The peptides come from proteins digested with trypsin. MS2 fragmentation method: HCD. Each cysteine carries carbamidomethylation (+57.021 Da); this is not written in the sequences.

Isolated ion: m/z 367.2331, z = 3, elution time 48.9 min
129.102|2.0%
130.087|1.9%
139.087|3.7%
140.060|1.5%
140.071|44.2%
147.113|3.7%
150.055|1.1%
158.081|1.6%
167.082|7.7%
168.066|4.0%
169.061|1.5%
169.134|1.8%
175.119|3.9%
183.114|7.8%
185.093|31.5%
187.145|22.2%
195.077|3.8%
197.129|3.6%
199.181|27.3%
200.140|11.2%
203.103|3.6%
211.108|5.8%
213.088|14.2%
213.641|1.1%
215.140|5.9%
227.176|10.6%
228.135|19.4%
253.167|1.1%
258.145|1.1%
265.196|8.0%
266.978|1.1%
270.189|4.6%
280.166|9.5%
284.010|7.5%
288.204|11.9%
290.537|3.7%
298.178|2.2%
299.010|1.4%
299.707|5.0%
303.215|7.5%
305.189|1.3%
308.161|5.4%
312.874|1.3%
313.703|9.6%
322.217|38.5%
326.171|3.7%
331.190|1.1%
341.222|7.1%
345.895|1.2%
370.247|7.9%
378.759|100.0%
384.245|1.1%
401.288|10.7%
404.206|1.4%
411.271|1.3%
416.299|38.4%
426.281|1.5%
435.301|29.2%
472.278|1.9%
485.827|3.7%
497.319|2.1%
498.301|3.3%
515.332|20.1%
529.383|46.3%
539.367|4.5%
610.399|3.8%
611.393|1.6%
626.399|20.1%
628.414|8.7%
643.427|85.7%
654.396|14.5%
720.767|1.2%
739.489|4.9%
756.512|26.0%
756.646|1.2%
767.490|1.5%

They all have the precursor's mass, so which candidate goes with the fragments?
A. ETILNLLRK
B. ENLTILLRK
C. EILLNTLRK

A

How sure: 0.99
Marked peaks:
147.113  y1+
303.215  y2+
416.299  y3+
529.383  y4+
265.196  y4++
643.427  y5+
322.217  y5++
756.512  y6+
378.759  y6++
435.301  y7++
290.537  y7+++
485.827  y8++
129.102  y1-H2O+
130.087  y1-NH3+
200.140  y3-NH3++
626.399  y5-NH3+
313.703  y5-NH3++
739.489  y6-NH3+
370.247  y6-NH3++
213.088  b2-H2O+
326.171  b3-H2O+
203.103  a2+
187.145  int(TI-CO)
197.129  int(TI-H2O)
199.181  int(IL-CO)
215.140  int(TI)
227.176  int(IL)
228.135  int(LN)
341.222  int(ILN)
497.319  int(NLLR)